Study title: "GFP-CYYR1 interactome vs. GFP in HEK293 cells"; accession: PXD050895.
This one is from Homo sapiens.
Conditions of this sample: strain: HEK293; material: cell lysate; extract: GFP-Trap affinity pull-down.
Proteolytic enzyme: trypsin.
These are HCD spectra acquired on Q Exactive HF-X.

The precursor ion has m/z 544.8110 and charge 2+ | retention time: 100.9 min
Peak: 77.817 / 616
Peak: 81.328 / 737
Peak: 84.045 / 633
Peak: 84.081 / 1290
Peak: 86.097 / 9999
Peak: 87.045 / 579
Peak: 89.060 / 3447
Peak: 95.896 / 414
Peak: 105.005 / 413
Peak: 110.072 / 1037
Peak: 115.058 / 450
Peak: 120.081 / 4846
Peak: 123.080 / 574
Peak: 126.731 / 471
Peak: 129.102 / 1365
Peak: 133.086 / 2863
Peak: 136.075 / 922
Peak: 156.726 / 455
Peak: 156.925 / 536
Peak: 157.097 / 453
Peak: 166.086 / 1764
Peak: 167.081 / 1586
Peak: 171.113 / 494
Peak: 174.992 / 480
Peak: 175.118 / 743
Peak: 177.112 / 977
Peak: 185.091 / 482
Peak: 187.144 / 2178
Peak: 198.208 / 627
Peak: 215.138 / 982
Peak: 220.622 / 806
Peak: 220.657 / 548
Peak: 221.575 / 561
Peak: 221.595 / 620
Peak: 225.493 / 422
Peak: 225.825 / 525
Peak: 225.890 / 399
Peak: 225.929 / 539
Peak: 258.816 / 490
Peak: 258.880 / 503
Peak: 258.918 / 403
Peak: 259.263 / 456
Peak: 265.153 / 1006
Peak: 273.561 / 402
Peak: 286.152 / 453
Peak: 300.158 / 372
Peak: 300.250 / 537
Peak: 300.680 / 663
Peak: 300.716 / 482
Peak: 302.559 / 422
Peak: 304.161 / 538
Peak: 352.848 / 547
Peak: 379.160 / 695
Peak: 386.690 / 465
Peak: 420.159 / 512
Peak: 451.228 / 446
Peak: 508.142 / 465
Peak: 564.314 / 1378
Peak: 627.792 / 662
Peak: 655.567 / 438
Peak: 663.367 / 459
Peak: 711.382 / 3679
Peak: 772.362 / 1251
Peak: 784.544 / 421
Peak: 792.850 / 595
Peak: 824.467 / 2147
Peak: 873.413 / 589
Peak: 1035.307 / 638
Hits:
* HEALLFLVF (99%)
Calculated mass: 1087.6066 Da; Precursor error: +0.8 ppm; Share of listed intensity explained: 39%; Cleavages seen: 5 of 8; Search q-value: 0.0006; Taxon: Homo sapiens; Measured neutral mass: 1087.607 Da; Residues whose order the peaks leave open: H1-L4
Labelled peaks:
| m/z | ion |
|---|---|
| 84.045 | immonium E-H2O |
| 86.097 | immonium L/I |
| 110.072 | immonium H |
| 120.081 | immonium F |
| 166.086 | y1 |
| 265.153 | y2 |
| 451.228 | b4 |
| 564.314 | b5 |
| 711.382 | b6 |
| 824.467 | b7 |